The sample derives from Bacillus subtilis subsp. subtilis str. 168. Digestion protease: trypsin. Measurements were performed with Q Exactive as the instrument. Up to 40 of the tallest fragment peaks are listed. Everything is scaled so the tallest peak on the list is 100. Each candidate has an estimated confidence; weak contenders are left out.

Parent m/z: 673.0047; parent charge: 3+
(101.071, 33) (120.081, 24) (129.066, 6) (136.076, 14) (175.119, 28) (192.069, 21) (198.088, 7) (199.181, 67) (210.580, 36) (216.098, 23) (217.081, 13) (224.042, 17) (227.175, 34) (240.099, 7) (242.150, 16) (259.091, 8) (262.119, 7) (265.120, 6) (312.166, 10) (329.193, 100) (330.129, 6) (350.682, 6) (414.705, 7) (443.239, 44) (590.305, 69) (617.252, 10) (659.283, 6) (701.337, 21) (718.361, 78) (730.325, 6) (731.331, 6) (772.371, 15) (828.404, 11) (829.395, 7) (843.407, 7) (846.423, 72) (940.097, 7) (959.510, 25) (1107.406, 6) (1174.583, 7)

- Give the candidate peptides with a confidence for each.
  LLSEEEAASQIQQFNPGR [0.99]

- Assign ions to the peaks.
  {"329.193": "y3", "718.361": "y6", "846.423": "y7", "590.305": "y5", "199.181": "a2", "443.239": "y4", "227.175": "b2", "101.071": "Imm-Q", "175.119": "y1", "959.510": "y8", "120.081": "Imm-F", "216.098": "internal SQ", "701.337": "b6", "242.150": "internal QI", "772.371": "b7", "217.081": "internal SE", "312.166": "y3-NH3", "259.091": "internal EE", "1174.583": "y10", "198.088": "internal SQ-H2O", "843.407": "b8", "262.119": "internal FN", "829.395": "y7-NH3", "330.129": "internal EEA"}

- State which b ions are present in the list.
  b2, b6, b7 and b8.

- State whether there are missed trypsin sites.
  None.

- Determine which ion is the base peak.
  Peak at m/z 329.193, assigned y3: the last 3 residues (PGR), charge 1+.

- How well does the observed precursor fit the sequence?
  Calculation gives m/z 673.0044, hence an error of +0.5 ppm.